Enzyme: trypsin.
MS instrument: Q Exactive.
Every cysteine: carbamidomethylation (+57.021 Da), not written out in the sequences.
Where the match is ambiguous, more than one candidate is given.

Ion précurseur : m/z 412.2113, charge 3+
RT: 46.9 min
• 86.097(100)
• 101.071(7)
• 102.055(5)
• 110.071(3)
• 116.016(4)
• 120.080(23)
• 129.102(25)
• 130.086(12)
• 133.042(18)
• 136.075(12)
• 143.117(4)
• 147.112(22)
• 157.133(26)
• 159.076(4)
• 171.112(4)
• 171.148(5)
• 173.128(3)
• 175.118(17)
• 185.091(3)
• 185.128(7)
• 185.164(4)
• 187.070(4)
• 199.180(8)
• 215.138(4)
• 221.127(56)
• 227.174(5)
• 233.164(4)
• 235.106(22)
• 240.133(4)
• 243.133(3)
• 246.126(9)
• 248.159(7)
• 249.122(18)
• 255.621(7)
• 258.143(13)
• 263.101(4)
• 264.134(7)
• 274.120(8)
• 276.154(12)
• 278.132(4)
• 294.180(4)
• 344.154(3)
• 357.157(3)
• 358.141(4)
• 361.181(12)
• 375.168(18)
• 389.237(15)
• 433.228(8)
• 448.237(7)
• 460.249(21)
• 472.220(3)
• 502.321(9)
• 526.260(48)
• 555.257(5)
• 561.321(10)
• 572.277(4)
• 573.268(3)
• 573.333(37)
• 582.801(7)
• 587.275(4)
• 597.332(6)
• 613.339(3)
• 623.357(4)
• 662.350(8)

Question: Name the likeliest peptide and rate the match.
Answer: {"KMDPTCIIEK": "confident, 99%"}

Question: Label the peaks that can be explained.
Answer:
m/z 86.097: immonium L/I
m/z 129.102: y1-H2O
m/z 147.112: y1
m/z 375.168: b3
m/z 133.042: immonium C(cam)
m/z 389.237: y3
m/z 258.143: y2-H2O
m/z 276.154: y2
m/z 130.086: y1-NH3
m/z 502.321: y4
m/z 662.350: y5
m/z 102.055: immonium E
m/z 555.257: b5-H2O
m/z 358.141: b3-NH3
m/z 278.132: b5-H2O++
m/z 573.268: b5
m/z 357.157: b3-H2O
m/z 472.220: b4

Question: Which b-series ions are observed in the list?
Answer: b3, b4 and b5.

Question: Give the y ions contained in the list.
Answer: y1, y2, y3, y4 and y5.

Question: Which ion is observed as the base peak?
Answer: m/z 86.097 is assigned as immonium L/I, that is, the immonium ion of leucine or isoleucine.

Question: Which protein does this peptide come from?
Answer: Serine protease (A0A671UFL1), residues 297 to 306.